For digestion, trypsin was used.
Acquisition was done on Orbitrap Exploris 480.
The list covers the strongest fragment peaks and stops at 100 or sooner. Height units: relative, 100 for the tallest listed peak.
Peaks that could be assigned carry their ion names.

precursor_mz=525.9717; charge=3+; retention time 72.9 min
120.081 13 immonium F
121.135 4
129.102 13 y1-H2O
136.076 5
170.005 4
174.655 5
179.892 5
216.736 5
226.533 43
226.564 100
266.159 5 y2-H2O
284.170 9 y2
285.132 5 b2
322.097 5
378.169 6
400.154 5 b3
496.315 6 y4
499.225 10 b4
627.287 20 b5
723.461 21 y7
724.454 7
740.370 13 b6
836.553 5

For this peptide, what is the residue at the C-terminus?
Lysine, symbol K.

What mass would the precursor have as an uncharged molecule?
1574.893 Da, found by subtracting 1.00728 from the m/z and multiplying the difference by 3.

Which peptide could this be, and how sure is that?
HFDVQLIGGIVLHK
Probability correct: 0.99
Not ruled out: -

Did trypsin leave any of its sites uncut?
No.